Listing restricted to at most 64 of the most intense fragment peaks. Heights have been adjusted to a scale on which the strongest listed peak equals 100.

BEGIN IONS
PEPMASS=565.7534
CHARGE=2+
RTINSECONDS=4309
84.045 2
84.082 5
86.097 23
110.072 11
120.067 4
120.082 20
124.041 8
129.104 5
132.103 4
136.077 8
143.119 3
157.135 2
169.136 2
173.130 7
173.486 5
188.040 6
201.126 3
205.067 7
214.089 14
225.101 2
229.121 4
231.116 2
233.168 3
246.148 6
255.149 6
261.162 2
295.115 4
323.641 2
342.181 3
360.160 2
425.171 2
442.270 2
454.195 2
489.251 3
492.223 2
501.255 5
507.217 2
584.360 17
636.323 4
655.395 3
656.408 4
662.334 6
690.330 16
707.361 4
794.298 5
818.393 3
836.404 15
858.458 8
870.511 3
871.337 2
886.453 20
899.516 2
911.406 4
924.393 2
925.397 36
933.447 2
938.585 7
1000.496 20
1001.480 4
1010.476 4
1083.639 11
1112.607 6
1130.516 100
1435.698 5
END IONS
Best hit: FM[+15.9949]EAFFSHV, high
Modifications: oxidation on M2 | Calculated monoisotopic mass: 1129.4903 Da | Intensity explained: 36% | Source protein: Leucine-rich repeat-containing protein 41 (LRRC41, Q15345) | Position in protein: 128-136 | Protein's organism: Homo sapiens | Order taken from the database: none
Identified fragments: 84.045 -> imm E-H2O, 110.072 -> imm H, 120.082 -> imm F, 231.116 -> b2-CH4SO, 255.149 -> y2, 295.115 -> b2, 342.181 -> y3, 360.160 -> b3-CH4SO, 489.251 -> y4, 492.223 -> y8^2, 507.217 -> b8^2, 636.323 -> y5, 707.361 -> y6, 818.393 -> y7-H2O, 836.404 -> y7, 1130.516 -> precursor

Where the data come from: Sample organism: Homo sapiens. The sample: run type: fraction series; strain: SK-N-MC expressing HLA-A*02:01; material: cells; health: Ewing sarcoma; treatment: untreated; extract: HLA class I peptides (bb7.2 immunoprecipitation); fraction: 6. Digestion enzyme: none used. Note that the instrument was Orbitrap Fusion.